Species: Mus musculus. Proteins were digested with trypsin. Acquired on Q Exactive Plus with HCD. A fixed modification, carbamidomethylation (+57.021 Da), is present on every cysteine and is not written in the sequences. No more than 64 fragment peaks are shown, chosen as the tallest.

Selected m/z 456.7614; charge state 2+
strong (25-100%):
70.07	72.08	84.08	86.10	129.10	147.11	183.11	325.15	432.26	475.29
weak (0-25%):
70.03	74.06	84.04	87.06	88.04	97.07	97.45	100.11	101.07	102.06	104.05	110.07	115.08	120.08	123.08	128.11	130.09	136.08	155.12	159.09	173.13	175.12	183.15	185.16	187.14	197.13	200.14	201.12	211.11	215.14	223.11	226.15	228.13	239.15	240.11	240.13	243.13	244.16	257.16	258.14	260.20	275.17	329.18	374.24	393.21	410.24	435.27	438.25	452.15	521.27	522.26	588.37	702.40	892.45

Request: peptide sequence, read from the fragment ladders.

Precursor record: m/z 456.7614 | charge 2+ | neutral mass 911.508 Da.

y ions read from the C-terminal end; the starting point is water plus a proton (19.018):
y1 147.11: +128.09 = K
y2 275.17: +128.06 = Q
y3 374.24: +99.07 = V
y4 475.29: +101.05 = T
y5 588.37: +113.08 = L/I
From the end of the y ladder to the whole peptide (MH+): 324.15 = a stretch of undetermined residues

The b ladder begins at 1.007 (a proton) and is read from the N-terminus:
b(n) 211.11: +210.10 = a stretch of undetermined residues
b(n) 325.15: +114.04 = N

From these steps alone: [210.10]NLTVQK. L is written for L/I.

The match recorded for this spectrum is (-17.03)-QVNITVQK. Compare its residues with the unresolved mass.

Gap 210.10 -> (-17.03)-QV (210.100)
The whole peptide comes to 911.508 Da, against 911.508 measured.

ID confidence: very strong
Marked peaks:
147.11	y1
275.17	y2
374.24	y3
475.29	y4
588.37	y5
211.11	b2
325.15	b3
129.10	y1-18
130.09	y1-17
257.16	y2-18
258.14	y2-17
521.27	b5-18
522.26	b5-17
84.04	a1
183.11	a2
173.13	internal TV-28
187.14	internal IT-28
197.13	internal IT-18
200.14	internal NI-28
201.12	internal TV
215.14	internal IT
228.13	internal NI
329.18	internal NIT
72.08	Imm-V
74.06	Imm-T
84.08	Imm-K-17
86.10	Imm-L/I
87.06	Imm-N
101.07	Imm-Q